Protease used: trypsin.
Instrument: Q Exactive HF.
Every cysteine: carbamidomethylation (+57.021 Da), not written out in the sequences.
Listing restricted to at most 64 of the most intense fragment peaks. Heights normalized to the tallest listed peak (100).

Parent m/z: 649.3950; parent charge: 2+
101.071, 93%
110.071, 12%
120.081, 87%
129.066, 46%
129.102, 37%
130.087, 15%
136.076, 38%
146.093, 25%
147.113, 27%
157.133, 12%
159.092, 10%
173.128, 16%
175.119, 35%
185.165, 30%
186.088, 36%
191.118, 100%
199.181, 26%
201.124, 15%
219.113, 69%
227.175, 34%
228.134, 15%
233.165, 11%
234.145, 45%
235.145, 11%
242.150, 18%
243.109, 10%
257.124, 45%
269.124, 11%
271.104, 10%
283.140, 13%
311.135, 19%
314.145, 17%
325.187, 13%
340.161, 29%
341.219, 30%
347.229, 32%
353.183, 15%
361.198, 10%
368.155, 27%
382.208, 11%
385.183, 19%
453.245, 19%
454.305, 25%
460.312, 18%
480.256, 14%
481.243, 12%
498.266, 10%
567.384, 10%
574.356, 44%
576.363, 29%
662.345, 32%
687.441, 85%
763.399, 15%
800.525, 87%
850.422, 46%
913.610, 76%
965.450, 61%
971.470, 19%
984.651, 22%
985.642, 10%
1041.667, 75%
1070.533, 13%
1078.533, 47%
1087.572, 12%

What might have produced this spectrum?
#1 AGQGALLLNILSK: 0.99

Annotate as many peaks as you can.
y1 147.113 | y2 234.145 | y3 347.229 | y4 460.312 | y5 574.356 | y6 687.441 | y7 800.525 | y8 913.610 | y9 984.651 | y10 1041.667 | b2 129.066 | b3 257.124 | b4 314.145 | b5 385.183 | b6 498.266 | y1-H2O 129.102 | y1-NH3 130.087 | y11-H2O^2 576.363 | b5-NH3 368.155 | b6-H2O 480.256 | b6-NH3 481.243 | a2 101.071 | internal-LS-CO 173.128 | internal-GQ 186.088 | internal-LL-CO 199.181 | internal-LS 201.124 | internal-LL 227.175 | internal-LN 228.134 | internal-GAL 242.150 | internal-GQG 243.109 | internal-LLN 341.219 | internal-LLLN 454.305